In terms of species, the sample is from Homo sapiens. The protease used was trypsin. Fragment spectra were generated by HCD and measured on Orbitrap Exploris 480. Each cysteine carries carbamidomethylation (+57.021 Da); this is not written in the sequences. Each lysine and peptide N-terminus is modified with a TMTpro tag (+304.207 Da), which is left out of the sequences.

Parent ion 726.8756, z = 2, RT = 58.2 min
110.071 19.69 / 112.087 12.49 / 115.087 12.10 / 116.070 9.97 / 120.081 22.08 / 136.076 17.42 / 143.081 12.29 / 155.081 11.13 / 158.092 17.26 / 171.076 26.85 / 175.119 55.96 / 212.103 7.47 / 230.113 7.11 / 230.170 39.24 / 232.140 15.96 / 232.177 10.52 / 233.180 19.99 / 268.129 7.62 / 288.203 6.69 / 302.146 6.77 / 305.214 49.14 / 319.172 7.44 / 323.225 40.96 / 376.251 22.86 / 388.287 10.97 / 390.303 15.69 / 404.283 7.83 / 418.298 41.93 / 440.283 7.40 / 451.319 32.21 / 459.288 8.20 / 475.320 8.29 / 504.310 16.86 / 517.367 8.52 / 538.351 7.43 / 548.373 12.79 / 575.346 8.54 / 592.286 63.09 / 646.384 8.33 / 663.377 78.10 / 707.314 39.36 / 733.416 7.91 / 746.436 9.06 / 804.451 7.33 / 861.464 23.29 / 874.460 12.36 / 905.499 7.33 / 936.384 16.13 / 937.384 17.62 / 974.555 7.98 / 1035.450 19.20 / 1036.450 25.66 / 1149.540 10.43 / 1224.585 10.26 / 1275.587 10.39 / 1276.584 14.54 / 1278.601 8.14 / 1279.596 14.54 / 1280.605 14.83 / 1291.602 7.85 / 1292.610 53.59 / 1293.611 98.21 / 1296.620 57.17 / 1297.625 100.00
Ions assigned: 175.119 is y1 +R, 232.140 is y2 +G, 319.172 is y3 +S, 592.286 is y5 +LC, 707.314 is y6 +N[Deamidated], 936.384 is y9 +GGD, 1035.450 is y10 +V, 418.298 is b1 +L, 517.367 is b2 +V, 746.436 is b5 +GGD, 861.464 is b6 +N[Deamidated], 974.555 is b7 +L, 158.092 is y1-NH3, 302.146 is y3-NH3, 390.303 is a1, 112.087 is Imm-R-NH3, 305.214 is whole tag, 937.384 is y9+i
Best hit: LVGGDN[Deamidated]LCSGR (secure, 99%)
PTMs: deamidation on N6
Elemental formula: C53[13C]7H102N16[15N]2O21S
Mass error: +0.2 ppm
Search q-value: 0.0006
Source protein: CD5 antigen-like (CD5L, O43866)
Precursor neutral mass: 1451.737 Da